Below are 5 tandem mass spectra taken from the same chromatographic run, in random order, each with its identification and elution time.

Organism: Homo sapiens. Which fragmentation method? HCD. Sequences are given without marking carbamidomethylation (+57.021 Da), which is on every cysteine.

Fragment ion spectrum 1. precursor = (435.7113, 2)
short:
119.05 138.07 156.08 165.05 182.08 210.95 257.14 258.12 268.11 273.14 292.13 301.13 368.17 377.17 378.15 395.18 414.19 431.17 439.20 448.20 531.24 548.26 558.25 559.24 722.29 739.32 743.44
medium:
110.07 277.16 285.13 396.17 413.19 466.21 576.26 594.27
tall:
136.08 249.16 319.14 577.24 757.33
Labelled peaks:
y1 +Y	182.08
y2 +H	319.14
y3 +F	466.21
y4 +Q	594.27
y5 +Y	757.33
b2 +LY	277.16
y2-H2O	301.13
y3-H2O	448.20
y4-H2O	576.26
y4-NH3	577.24
a2	249.16
int. FH-CO	257.14
int. FH	285.13
int. YQ	292.13
int. QFH	413.19
int. YQF	439.20
imm H	110.07
imm Y	136.08
Putative peptide: LYQFHY
P(correct): 98%
Alternatives: n/a
RT (min): 42.5

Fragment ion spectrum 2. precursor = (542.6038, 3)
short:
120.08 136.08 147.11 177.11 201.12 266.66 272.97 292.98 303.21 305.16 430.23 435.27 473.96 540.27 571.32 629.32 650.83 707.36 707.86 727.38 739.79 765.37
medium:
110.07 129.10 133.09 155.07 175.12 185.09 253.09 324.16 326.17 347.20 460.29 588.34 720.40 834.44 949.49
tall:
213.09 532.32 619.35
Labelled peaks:
y1 +R	175.12
y3 +LF	435.27
y4 +P	532.32
y4++	266.66
y5 +S	619.35
y6 +T	720.40
y7 +N	834.44
y8 +D	949.49
y11++ +VDH	650.83
y12++ +L	707.36
b2 +PD	213.09
b3 +L	326.17
b5 +VD	540.27
y2-NH3	305.16
a2	185.09
int. DH	253.09
imm H	110.07
imm F	120.08
y12++ isotope	707.86
Putative peptide: PDLVDHDNTSPLFR
P(correct): 99%
Alternatives: n/a
RT (min): 43.4

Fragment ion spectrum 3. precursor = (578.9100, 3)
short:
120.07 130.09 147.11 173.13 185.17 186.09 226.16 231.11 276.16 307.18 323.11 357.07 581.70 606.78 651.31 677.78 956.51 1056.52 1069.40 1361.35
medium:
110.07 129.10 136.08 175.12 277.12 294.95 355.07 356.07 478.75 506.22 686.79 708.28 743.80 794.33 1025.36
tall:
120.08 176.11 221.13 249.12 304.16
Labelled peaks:
y1 +R	175.12
y2 +E	304.16
y4 +SD	506.22
y6 +SD	708.28
y9 +SDD	1025.36
y12++ +PLH	686.79
y13++ +N	743.80
y14++ +T	794.33
b2 +FT	249.12
y12-H2O++	677.78
b2-H2O	231.11
a2	221.13
imm H	110.07
imm F	120.08
Putative peptide: FTNPLHSDDSDSDER
P(correct): 99%
Alternatives: n/a
RT (min): 33.1

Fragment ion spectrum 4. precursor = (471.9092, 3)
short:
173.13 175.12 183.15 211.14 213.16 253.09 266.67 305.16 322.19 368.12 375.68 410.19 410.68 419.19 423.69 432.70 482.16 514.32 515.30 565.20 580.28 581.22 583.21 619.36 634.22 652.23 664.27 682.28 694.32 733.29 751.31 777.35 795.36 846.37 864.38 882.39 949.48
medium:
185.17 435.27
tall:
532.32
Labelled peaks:
y1 +R	175.12
y2 +F	322.19
y3 +L	435.27
y4 +P	532.32
y4++	266.67
y5 +S	619.36
y8 +DNT	949.48
b2 +LV	213.16
b5 +DHD	580.28
b6 +N	694.32
b7 +T	795.36
b8 +S	882.39
y2-NH3	305.16
y4-H2O	514.32
y4-NH3	515.30
b7-H2O	777.35
b8-H2O	864.38
b8-H2O++	432.70
a2	185.17
int. PL-CO	183.15
int. PL	211.14
int. DH	253.09
int. DHD	368.12
int. DHDN	482.16
Putative peptide: LVDHDNTSPLFR
P(correct): 99%
Alternatives: n/a
RT (min): 37.1

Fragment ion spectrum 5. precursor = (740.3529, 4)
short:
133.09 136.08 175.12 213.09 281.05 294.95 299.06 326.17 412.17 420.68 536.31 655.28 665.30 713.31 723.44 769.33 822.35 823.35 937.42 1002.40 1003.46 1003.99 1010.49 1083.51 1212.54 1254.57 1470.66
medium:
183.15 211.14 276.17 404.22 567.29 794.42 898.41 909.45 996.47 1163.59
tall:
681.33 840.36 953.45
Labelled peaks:
y1 +R	175.12
y2 +T	276.17
y3 +Q	404.22
y4 +Y	567.29
y5 +N	681.33
y6 +I	794.42
y7 +D	909.45
y8 +S	996.47
y9 +S	1083.51
y11 +GN	1254.57
y13 +SE	1470.66
y16++ +PDL	898.41
b6	655.28
b7 +N	769.33
b8 +A	840.36
b8++	420.68
b9 +I	953.45
b11 +PI	1163.59
b8-H2O	822.35
b8-NH3	823.35
b8-NH3++	412.17
int. IP-CO	183.15
int. IP	211.14
int. PD	213.09
int. IPD	326.17
int. PIPDL	536.31
imm Y	136.08
Putative peptide: SFHGPENAIPIPDLSEGNSSDINYQTR
P(correct): 99%
Alternatives: n/a
RT (min): 52.5